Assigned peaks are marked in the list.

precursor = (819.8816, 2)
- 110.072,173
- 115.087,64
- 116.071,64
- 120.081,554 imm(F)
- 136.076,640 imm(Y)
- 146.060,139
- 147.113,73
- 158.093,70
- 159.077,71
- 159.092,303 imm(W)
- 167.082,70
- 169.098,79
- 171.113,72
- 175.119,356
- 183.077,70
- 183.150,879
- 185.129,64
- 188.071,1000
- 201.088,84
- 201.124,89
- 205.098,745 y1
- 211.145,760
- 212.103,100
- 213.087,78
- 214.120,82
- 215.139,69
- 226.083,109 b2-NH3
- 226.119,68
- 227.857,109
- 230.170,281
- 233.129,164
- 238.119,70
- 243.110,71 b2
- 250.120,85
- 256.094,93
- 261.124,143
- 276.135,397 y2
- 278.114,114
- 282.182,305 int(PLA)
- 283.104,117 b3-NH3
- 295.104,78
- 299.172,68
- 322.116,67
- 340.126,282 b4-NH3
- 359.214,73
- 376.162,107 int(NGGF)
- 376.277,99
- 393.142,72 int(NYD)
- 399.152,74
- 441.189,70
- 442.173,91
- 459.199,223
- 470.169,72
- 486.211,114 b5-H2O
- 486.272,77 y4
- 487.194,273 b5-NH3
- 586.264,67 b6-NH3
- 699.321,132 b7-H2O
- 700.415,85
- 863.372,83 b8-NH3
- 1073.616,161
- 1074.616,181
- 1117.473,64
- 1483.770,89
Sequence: QNGGFVNYDGTPLAW
Reliability: probable
Theoretical neutral mass: 1637.7474 Da | Mass error: +0.7 ppm | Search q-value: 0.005 | Protein: LD36273p (sni, Q9W3H4) | Location: 233-247 | Species: Drosophila melanogaster | Neutral mass: 1637.749 Da

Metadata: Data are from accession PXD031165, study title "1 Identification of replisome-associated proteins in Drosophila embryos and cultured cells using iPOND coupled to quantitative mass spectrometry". organism=Drosophila melanogaster. Recorded for this sample: extract: iPOND streptavidin pull-down of EdU-labelled nascent chromatin; multiplexed conditions: EdU pulse and thymidine chase replicates. Protein cleavage by trypsin. Tandem mass spectra were obtained by HCD.